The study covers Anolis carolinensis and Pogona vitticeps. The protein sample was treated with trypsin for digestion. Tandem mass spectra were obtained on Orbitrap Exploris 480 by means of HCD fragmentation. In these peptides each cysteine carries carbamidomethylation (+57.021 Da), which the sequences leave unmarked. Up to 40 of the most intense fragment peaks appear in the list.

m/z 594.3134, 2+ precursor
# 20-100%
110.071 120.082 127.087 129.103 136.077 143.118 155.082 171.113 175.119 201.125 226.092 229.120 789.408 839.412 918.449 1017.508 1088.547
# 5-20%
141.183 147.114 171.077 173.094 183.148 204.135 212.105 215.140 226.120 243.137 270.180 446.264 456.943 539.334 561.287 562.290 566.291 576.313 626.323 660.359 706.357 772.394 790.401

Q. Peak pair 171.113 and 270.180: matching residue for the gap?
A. The distance between the peaks is 99.067, which fits the residue mass of valine (V), 99.068.

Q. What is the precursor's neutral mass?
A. 1186.612 Da, the result of (m/z minus 1.00728) times 2.

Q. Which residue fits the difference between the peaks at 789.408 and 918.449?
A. Gap: 129.041 | Match: glutamate (E) | Residue mass: 129.043

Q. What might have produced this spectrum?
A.
1. VAVEEVDLEGK [99%]

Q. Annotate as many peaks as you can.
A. 129.103 y1-H2O; 143.118 a2; 147.114 y1; 171.113 b2; 204.135 y2; 270.180 b3; 446.264 y4; 561.287 y5; 660.359 y6; 789.408 y7; 918.449 y8; 1017.508 y9; 1088.547 y10

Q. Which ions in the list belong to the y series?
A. y1, y2, y4, y5, y6, y7, y8, y9 and y10.

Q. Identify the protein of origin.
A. Lamin A/C (A0A803T3H5, Anolis carolinensis), residues 356 to 366 (shared; other genes: 3).

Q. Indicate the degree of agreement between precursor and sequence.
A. Referenced to the computed m/z of 594.3113, the error is +3.5 ppm.

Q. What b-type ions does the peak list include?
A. b2 and b3.